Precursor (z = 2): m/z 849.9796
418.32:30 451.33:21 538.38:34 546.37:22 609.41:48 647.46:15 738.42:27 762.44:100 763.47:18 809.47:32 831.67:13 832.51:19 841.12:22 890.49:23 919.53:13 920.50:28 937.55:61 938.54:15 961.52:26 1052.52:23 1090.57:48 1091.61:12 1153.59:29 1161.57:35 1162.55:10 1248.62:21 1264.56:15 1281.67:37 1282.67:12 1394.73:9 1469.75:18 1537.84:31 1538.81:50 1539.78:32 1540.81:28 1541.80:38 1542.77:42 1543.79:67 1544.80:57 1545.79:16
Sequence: [TMTpro]-LQTDQAEASK[TMTpro]
Estimated probability: 99%
Lower-ranked matches: none
Mods: a TMTpro tag on the N-terminus and a TMTpro tag on K10
Formula: C60[13C]14H125N15[15N]4O25
Calculated mass: 1697.9445 Da
Mass error: +0.1 ppm
Bonds covered: 9 of 9
From protein: Calcium-dependent secretion activator 1 (CADPS, Q9ULU8)
Residues: 431-440
Neutral mass: 1697.945 Da
Peak assignments:
418.32 → b1
451.33 → y1
538.38 → y2
546.37 → b2
609.41 → y3
647.46 → b3
738.42 → y4
762.44 → b4
763.47 → b4 isotope
809.47 → y5
841.12 → precursor-H2O^2+
890.49 → b5
919.53 → y6-H2O
920.50 → y6-NH3
937.55 → y6
938.54 → y6 isotope
961.52 → b6
1052.52 → y7
1090.57 → b7
1091.61 → b7 isotope
1153.59 → y8
1161.57 → b8
1162.55 → b8 isotope
1248.62 → b9
1264.56 → y9-NH3
1281.67 → y9
1282.67 → y9 isotope

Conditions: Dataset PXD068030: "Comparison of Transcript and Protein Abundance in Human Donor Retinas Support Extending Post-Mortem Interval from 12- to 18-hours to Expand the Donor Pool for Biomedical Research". The sample was prepared from Homo sapiens. Experimental condition: material: retina (macular punch inferior to fovea); mixed in multiplex: post-mortem interval 12 h and 18 h, 7 donors; fraction: high pH fraction 22% acetonitrile. Protease used: trypsin. The fragmentation method was CID, and the measurements were made on Orbitrap Eclipse. The fragment scans are low resolution (about ±0.5 m/z).